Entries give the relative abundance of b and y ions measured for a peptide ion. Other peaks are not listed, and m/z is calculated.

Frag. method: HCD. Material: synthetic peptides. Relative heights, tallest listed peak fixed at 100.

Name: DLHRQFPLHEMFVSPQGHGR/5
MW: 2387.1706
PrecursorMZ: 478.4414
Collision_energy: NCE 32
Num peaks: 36
175.119 22 y1
185.103 11 y3^2+
213.614 9 y4^2+
229.118 7 b2
232.140 22 y2
325.672 10 b5^2+
326.170 79 y6^2+
366.177 8 b3
369.199 26 y3
369.686 48 y7^2+
382.205 11 b9^3+
399.206 28 b6^2+
419.220 12 y8^2+
425.219 32 b10^3+
426.221 100 y4
447.733 15 b7^2+
461.219 3 y12^3+
468.900 10 b11^3+
492.754 7 y9^2+
504.275 23 b8^2+
554.279 41 y5
558.274 11 y10^2+
572.804 30 b9^2+
579.956 3 b14^3+
580.288 12 y15^3+
637.325 54 b10^2+
650.337 4 b5
651.332 60 y6
702.846 50 b11^2+
738.364 47 y7
776.380 45 b12^2+
797.405 20 b6
825.914 9 b13^2+
837.433 10 y8
984.501 3 y9
1007.542 21 b8

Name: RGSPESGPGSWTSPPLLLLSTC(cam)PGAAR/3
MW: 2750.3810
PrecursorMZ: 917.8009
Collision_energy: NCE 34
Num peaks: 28
175.119 26 y1
246.156 7 y2
374.215 3 y4
471.267 42 y5
527.257 18 b5
614.289 12 b6
631.298 27 y6
671.311 12 b7
692.318 4 b14^2+
732.346 48 y7
733.413 73 y14^2+
740.844 14 b15^2+
797.386 12 b16^2+
819.378 100 y8
825.385 9 b9
853.928 14 b17^2+
910.471 7 b18^2+
912.417 24 b10
932.462 74 y9
1045.546 45 y10
1098.496 14 b11
1158.630 22 y11
1199.544 18 b12
1271.714 5 y12
1286.576 65 b13
1368.767 25 y13
1465.820 24 y14
1552.852 6 y15

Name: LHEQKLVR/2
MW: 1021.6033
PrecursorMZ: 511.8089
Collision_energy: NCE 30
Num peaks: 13
175.119 16 y1
251.150 62 b2
380.193 11 b3
387.271 6 y3
455.267 100 y7^2+
508.251 2 b4
515.366 3 y4
636.346 2 b5
643.425 26 y5
749.430 2 b6
772.468 85 y6
848.499 3 b7
909.526 6 y7

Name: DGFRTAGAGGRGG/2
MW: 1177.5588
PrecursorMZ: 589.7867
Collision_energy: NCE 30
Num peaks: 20
173.056 1 b2
289.162 1 y3
320.124 1 b3
403.205 2 y5
430.228 1 y10^2+
474.242 1 y6
476.225 2 b4
503.762 1 y11^2+
523.760 6 b11^2+
531.263 3 y7
532.273 100 y12^2+
552.271 1 b12^2+
577.273 1 b5
602.300 3 y8
648.310 1 b6
703.348 5 y9
705.331 1 b7
776.369 2 b8
833.390 1 b9
890.411 1 b10

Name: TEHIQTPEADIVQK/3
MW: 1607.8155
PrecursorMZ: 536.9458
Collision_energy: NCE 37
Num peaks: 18
147.113 17 y1
231.098 2 b2
275.171 31 y2
305.153 7 b5^2+
355.677 5 b6^2+
368.156 100 b3
374.240 34 y3
404.203 2 b7^2+
450.245 26 y8^2+
481.241 39 b4
487.324 22 y4
602.351 21 y5
609.299 40 b5
673.388 44 y6
710.347 27 b6
802.430 24 y7
899.483 26 y8
936.442 2 b8

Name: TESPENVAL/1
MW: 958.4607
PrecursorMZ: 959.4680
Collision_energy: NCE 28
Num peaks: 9
318.130 12 b3
415.182 5 b4
416.250 8 y4
544.225 12 b5
642.346 66 y6
658.268 27 b6
729.378 33 y7
757.336 100 b7
828.373 38 b8

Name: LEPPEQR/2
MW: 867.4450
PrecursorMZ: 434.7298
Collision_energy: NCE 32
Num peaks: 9
175.119 3 y1
243.134 13 b2
265.140 17 y4^2+
303.178 12 y2
313.666 100 y5^2+
432.220 5 y3
529.273 54 y4
626.326 70 y5
755.368 1 y6

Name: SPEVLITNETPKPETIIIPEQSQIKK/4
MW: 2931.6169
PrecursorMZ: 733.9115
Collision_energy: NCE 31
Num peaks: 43
147.113 4 y1
185.092 13 b2
275.208 4 y2
314.135 30 b3
366.224 1 y6^2+
388.292 2 y3
413.203 22 b4
430.745 1 y7^2+
479.272 77 y8^2+
516.350 1 y4
526.287 21 b5
535.814 10 y9^2+
592.356 1 y10^2+
603.382 5 y5
639.371 15 b6
655.354 3 b12^2+
703.880 1 b13^2+
731.441 7 y6
731.742 1 y19^3+
740.419 4 b7
765.425 2 y20^3+
803.120 2 y21^3+
812.469 3 y14^2+
818.925 7 b15^2+
840.814 2 y22^3+
854.462 2 b8
860.484 6 y7
873.837 1 y23^3+
875.467 6 b16^2+
925.043 2 y16^2+
932.009 2 b17^2+
957.536 100 y8
975.567 2 y17^2+
983.504 5 b9
1070.620 10 y9
1084.552 7 b10
1097.110 1 y19^2+
1147.634 3 y20^2+
1183.704 3 y10
1204.176 1 y21^2+
1309.700 1 b12
1636.843 1 b15
1749.927 1 b16